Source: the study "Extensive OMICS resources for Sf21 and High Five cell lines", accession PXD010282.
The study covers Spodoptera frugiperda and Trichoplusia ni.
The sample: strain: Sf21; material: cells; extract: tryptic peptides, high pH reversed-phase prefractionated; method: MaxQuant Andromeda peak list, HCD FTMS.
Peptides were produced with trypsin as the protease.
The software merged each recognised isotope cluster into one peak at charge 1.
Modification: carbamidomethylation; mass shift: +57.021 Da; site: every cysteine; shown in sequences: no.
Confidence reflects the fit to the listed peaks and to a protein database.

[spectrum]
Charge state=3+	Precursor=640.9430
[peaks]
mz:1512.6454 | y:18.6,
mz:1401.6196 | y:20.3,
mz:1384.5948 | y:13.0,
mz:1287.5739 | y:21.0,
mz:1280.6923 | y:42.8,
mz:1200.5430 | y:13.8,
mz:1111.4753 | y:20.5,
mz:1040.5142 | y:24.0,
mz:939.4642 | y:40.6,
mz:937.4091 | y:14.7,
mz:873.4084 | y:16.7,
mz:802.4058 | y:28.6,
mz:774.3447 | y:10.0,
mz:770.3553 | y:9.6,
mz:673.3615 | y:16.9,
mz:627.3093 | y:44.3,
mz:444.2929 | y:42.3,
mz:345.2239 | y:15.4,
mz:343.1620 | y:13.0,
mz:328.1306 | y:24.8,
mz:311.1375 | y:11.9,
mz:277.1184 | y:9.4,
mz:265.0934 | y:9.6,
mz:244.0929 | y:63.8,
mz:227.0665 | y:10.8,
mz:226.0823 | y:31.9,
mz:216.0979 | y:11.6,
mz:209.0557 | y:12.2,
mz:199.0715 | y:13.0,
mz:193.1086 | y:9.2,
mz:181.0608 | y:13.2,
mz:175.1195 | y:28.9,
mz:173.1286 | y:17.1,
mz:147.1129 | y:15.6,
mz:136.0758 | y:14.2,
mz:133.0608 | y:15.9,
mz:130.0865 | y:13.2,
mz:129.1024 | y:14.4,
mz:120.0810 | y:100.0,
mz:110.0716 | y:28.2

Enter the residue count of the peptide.
It contains 16 residues.

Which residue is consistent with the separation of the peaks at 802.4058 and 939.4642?
A difference of 137.0584 is observed; it matches histidine (H), residue mass 137.0589.

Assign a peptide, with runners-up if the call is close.
1. ENFENSCTHENDVGIR (confidence 99%)

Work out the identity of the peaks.
110.0716 is imm. H; 120.0810 is imm. F; 175.1195 is y_1; 216.0979 is a_2; 226.0823 is b_2-H2O; 227.0665 is b_2-NH3; 244.0929 is b_2; 277.1184 is int(FE); 345.2239 is y_3; 444.2929 is y_4; 673.3615 is y_6; 802.4058 is y_7; 939.4642 is y_8; 1040.5142 is y_9; 1200.5430 is y_10; 1287.5739 is y_11; 1384.5948 is y_12-NH3; 1401.6196 is y_12; 1512.6454 is y_13-H2O

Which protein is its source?
Protein bark beetle isoform X1 (LOC118265475, A0A9R0EH76, Spodoptera frugiperda), residues 1100 to 1115 (other genes whose proteins hold it: 1).

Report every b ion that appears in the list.
b2.